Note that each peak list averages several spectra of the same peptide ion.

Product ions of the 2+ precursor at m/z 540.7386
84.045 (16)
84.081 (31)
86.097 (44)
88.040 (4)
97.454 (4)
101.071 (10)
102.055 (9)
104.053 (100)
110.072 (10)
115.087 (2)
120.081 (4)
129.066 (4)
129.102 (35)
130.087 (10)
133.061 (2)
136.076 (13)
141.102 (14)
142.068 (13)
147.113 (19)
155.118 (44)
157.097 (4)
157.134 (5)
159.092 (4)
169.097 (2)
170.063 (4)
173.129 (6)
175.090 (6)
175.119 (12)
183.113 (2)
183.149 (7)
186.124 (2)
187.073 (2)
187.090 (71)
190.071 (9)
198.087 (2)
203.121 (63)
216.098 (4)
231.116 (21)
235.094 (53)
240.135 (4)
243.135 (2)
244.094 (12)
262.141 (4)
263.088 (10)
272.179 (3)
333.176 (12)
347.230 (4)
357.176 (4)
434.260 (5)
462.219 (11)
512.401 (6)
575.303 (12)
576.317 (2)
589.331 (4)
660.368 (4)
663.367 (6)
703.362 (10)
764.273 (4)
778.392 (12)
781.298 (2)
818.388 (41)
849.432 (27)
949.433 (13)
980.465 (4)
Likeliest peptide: MMN(deam)QIEADK
Confidence: confident
PTMs: deamidation on N3; Chemical formula: C43H73N11O17S2; Share of listed intensity explained: 50%; Bonds covered: 8 of 8
Ion assignments:
84.045: imm E-H2O
84.081: imm K-NH3
86.097: imm L/I
88.040: imm D
101.071: imm Q
102.055: imm E
104.053: imm M
129.102: y1-H2O
130.087: y1-NH3
147.113: y1
235.094: a2
262.141: y2
263.088: b2
333.176: y3
357.176: internal-N(deam)QI
462.219: y4
575.303: y5
703.362: y6
818.388: y7
949.433: y8

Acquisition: Derived from Escherichia coli. The fragmentation method was HCD.